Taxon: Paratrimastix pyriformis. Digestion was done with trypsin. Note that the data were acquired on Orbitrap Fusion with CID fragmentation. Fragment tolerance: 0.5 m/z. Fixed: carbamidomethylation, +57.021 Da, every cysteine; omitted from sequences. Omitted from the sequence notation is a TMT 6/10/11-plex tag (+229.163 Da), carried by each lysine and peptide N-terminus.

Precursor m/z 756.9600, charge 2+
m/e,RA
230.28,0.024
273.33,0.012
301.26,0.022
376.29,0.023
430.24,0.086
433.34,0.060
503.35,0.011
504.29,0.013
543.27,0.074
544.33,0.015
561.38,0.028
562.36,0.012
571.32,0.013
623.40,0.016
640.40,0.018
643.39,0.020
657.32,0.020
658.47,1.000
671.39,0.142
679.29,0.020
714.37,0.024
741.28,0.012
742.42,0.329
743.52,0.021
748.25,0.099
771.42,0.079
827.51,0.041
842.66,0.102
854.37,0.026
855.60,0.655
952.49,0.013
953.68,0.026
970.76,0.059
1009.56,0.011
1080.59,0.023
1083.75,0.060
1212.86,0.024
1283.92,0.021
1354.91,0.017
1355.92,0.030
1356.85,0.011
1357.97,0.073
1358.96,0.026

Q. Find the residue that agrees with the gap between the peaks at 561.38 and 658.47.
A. Observed difference: 97.09. Matching residue: proline (P). Residue mass: 97.05.

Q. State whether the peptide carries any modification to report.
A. No, nothing to report.

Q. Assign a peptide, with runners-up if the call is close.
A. AELQAIPQGK, near certain

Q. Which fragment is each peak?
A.
301.26,b1
376.29,y1
430.24,b2
433.34,y2
543.27,b3
561.38,y3
562.36,y3 M+1
640.40,y4-18
658.47,y4
671.39,b4
714.37,a5
742.42,b5
743.52,b5 M+1
748.25,parent-18(2+)
771.42,y5
827.51,a6
842.66,y6
855.60,b6
953.68,y7-17
970.76,y7
1080.59,b8
1083.75,y8
1212.86,y9

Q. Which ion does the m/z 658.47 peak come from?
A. Assignment for m/z 658.47: y4, i.e. the last 4 residues (PQGK), charge 1+.

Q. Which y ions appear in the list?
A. y1, y2, y3, y4, y5, y6, y7, y8 and y9.

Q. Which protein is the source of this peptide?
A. Dynein heavy chain 5 (PAPYR_5946, A0ABQ8UM14), residues 430 to 439.

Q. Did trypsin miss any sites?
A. There are none.